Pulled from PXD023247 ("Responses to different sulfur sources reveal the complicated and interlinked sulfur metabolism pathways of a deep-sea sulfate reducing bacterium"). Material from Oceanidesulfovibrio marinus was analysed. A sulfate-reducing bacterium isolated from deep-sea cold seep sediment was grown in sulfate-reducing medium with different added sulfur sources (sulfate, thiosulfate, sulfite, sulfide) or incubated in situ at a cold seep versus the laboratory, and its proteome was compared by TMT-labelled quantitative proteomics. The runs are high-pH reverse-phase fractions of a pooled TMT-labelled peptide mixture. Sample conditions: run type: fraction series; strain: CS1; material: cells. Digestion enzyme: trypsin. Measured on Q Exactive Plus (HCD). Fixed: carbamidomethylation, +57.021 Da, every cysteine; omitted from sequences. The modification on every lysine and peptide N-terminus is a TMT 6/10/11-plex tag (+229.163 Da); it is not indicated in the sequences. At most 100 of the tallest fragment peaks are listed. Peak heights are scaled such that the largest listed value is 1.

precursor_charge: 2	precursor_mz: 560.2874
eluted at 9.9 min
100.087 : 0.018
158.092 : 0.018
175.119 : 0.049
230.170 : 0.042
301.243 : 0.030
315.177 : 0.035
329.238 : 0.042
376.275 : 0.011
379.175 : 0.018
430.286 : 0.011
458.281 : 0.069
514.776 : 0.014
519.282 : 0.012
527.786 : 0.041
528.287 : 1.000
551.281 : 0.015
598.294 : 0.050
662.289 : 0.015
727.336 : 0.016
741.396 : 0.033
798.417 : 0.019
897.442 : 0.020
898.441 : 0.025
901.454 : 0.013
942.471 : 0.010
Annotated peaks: 175.119 = y1 | 379.175 = y3 | 662.289 = y6 | 329.238 = b1 | 458.281 = b2 | 741.396 = b5 | 798.417 = b6 | 158.092 = y1-NH3 | 315.177 = y3-CH4SO | 598.294 = y6-CH4SO | 727.336 = y7-CH4SO | 301.243 = a1 | 430.286 = a2 | 528.287 = p-CH4SO++ | 551.281 = p-H2O++ | 230.170 = intact tag
Candidate: VEPGEGM(ox)R
Estimated confidence: 99%
Competing matches: none
Modified residues: oxidation on M7 | Calculated monoisotopic mass: 1118.5593 Da | Bond coverage: 5 of 7